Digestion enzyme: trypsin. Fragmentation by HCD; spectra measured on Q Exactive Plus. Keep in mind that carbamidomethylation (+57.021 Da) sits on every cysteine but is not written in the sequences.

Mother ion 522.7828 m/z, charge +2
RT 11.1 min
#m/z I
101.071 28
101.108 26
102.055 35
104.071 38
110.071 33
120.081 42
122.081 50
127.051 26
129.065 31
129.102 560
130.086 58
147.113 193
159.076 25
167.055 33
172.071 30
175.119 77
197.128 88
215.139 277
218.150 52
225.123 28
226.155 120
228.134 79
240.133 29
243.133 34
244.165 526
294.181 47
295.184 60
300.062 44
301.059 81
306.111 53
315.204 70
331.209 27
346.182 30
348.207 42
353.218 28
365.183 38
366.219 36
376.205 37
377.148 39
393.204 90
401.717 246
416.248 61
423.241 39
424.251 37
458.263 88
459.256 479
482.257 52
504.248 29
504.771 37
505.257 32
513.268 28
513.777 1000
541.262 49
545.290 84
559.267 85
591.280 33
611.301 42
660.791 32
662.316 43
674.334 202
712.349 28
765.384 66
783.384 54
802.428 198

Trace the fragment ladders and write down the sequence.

The precursor m/z of 522.7828 at charge 2+ translates to a neutral mass of 1043.551 Da.

y series, read from the C-terminus, beginning at water plus a proton (19.018):
y1 147.113: +128.095 = K
y2 244.165: +97.052 = P
y3 315.204: +71.039 = A
y4 416.248: +101.044 = T
y5 545.290: +129.042 = E
y6 674.334: +129.044 = E
y7 802.428: +128.094 = K
MH+ exceeds the last y ion by 242.13, corresponding to a gap (could be E + L/I, or K + N, in either order)

Sequence with mass gaps: <242.13>KEETAPK.

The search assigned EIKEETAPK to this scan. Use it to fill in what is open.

Gap 242.13 -> EI (242.127)
Calculated mass 1043.550 Da; observed 1043.551 Da.

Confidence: 0.99
Interpreted peaks: y1 147.113 | y2 244.165 | y3 315.204 | y4 416.248 | y5 545.290 | y6 674.334 | y7 802.428 | y7(2+) 401.717 | y8(2+) 458.263 | b2 243.133 | y1-H2O 129.102 | y1-NH3 130.086 | y2-H2O 226.155 | y7-NH3(2+) 393.204 | b2-H2O 225.123 | b3-H2O 353.218 | b4-H2O 482.257 | b5-H2O 611.301 | b6-H2O 712.349 | b7-H2O 783.384 | a1 102.055 | a2 215.139 | precursor-H2O(2+) 513.777 | imm(K) 101.108